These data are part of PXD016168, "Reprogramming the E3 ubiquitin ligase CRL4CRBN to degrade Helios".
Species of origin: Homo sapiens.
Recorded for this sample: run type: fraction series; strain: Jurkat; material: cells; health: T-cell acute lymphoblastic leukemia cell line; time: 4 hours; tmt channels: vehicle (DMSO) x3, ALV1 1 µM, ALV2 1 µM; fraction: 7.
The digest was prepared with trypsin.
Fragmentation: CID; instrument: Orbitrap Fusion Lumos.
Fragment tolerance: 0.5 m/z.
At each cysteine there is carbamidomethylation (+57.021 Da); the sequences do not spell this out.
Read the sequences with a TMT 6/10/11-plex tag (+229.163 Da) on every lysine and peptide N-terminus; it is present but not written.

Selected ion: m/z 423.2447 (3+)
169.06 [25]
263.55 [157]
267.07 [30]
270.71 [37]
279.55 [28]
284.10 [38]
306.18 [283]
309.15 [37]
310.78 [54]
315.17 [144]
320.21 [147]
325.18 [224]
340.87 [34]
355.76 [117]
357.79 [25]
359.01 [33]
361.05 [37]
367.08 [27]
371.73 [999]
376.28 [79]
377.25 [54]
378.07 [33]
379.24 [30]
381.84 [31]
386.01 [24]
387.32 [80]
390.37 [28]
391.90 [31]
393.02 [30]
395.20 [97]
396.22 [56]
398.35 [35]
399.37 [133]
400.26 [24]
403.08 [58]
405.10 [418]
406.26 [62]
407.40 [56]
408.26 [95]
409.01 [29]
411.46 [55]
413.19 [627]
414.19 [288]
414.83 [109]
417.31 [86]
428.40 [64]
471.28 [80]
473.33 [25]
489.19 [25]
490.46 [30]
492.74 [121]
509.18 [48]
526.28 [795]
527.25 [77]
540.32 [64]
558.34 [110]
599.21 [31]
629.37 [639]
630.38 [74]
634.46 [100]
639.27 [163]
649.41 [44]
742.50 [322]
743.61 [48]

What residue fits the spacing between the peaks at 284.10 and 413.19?
Gap: 129.09 | Match: glutamate (E) | Residue mass: 129.04

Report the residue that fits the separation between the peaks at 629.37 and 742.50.
The distance between the peaks is 113.13, which fits the residue mass of leucine or isoleucine (L/I), 113.08.

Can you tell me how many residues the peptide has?
Residue count: 10.

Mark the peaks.
263.55 y4++
267.07 y2-NH3
284.10 y2
306.18 b5-H2O++
315.17 b5++
320.21 y5++
355.76 y6++
371.73 b6++
395.20 y3-H2O
399.37 y7++
413.19 y3
417.31 prec-H2O+++
471.28 b3
492.74 b8++
509.18 y4-NH3
526.28 y4
527.25 y4 iso1
540.32 b4-H2O
558.34 b4
629.37 b5
630.38 b5 iso1
639.27 y5
742.50 b6
743.61 b6 iso1

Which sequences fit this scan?
AAVSALLEQH
How sure: 0.99

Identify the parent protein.
Unconventional myosin-Ig (MYO1G, B0I1T2), residues 669 to 678.

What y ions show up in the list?
y2, y3, y4, y5, y6 and y7.